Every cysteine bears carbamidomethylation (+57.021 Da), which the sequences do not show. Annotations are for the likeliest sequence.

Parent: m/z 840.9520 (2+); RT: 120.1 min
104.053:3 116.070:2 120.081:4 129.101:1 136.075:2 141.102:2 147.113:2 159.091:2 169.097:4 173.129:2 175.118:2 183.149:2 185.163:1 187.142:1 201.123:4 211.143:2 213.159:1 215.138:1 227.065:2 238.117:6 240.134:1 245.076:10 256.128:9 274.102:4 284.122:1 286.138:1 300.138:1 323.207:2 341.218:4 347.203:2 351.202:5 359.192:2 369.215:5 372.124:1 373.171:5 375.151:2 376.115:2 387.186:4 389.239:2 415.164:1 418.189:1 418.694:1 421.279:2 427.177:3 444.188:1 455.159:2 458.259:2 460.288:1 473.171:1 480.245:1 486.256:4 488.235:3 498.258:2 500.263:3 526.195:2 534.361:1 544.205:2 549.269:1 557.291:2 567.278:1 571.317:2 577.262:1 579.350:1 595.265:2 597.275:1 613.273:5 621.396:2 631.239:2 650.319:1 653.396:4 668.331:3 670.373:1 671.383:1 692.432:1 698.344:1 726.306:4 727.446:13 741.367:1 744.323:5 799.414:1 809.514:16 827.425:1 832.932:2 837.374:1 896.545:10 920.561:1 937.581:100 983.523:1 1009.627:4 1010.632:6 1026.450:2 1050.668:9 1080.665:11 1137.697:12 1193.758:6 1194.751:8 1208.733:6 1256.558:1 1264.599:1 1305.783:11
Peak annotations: immonium M at 104.053; int PA-CO at 141.102; int PA at 169.097; y_1 at 175.118; int LP-CO at 183.149; int VL-CO at 185.163; int LT-CO at 187.142; int LP at 211.143; int VL at 213.159; int LT at 215.138; b_2-H2O at 227.065; int PAS-H2O at 238.117; b_2 at 245.076; int PAS at 256.128; int MPA at 300.138; y_3 at 347.203; int PASL at 369.215; b_3 at 376.115; int DMPA at 415.164; int LPLP at 421.279; b_4-H2O at 455.159; y_4 at 460.288; b_4 at 473.171; b_5-H2O at 526.195; b_5 at 544.205; int PASLPL at 579.350; b_6 at 631.239; y_13^2+ at 653.396; b_7-H2O at 726.306; y_7 at 727.446; b_7 at 744.323; y_9-NH3 at 920.561; y_9 at 937.581; y_10 at 1050.668; y_11 at 1137.697; y_12 at 1208.733; y_13 at 1305.783
Peptide call: EDMPASLPLPAVLTAR (prob. 99%)
Molecular formula: C74H125N19O23S
Calculated monoisotopic mass: 1679.8916 Da
Explained intensity: 57%
Backbone bonds with an ion: 10 of 15
Source protein: Conserved hypothetical exported protein (RL0464, Q1MM45)
Residues: 327-342
Order not shown by the fragments: E1-D2, P8-L9, P10-V12, T14-A15
Probably co-isolated: VTGDIIALSPPLIIEK, 2+, precursor 840.00. Ions: y_1 at 147.113; b_2 at 201.123; b_4 at 373.171; y_3 at 389.239; b_5 at 486.256; b_7 at 670.373; y_7 at 809.514; y_8 at 896.545; y_9 at 1009.627; y_10 at 1080.665

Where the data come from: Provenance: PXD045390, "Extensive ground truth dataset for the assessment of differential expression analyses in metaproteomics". The digesting enzyme was trypsin. The measurements used Orbitrap Exploris 480 as the mass spectrometer and HCD for fragmentation.